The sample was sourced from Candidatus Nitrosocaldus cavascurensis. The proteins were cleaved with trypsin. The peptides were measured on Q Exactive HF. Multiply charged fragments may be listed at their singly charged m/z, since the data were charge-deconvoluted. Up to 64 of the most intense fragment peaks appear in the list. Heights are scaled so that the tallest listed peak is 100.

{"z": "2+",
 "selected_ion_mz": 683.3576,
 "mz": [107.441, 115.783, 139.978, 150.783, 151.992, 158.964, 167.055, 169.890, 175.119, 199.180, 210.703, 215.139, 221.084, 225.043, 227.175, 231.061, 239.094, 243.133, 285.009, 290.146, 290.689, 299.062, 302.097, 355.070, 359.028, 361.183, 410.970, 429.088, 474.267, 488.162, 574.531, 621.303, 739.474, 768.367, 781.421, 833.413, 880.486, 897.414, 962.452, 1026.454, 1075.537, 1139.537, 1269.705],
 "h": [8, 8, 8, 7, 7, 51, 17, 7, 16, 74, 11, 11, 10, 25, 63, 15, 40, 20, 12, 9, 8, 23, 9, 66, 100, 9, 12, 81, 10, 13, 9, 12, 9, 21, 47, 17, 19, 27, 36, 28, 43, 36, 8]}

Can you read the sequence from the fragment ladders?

The precursor at m/z 683.3576, charge 2+, has a neutral mass of 1364.701 Da.

y ions read from the C-terminal end; the starting point is water plus a proton (19.018):
y1 175.119: +156.101 = R
y2 290.146: +115.027 = D
y3 361.183: +71.037 = A
y4 474.267: +113.084 = L/I
y5 621.303: +147.036 = M(+15.99)
y6 768.367: +147.064 = F
y7 897.414: +129.047 = E
y8 1026.454: +129.040 = E
y9 1139.537: +113.083 = L/I
Gap from the last y ion to MH+: 226.17 = maybe L/I + L/I

Putting the steps together: (226.17 Da)LEEFM(ox)LADR. This is not a full sequence. Each L may be isoleucine.

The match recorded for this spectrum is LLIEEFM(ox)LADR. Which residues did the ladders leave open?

226.17: LL, 226.168 by calculation
The peptide's calculated mass is 1364.701 Da.

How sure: near certain
Explained peaks: {"y1": 175.119, "a2": 199.180, "b2": 227.175, "y2": 290.146, "y3": 361.183, "y4": 474.267, "y5": 621.303, "y6": 768.367, "y7-CH4SO": 833.413, "y7": 897.414, "y8-CH4SO": 962.452, "y8": 1026.454, "y9-CH4SO": 1075.537, "y9": 1139.537}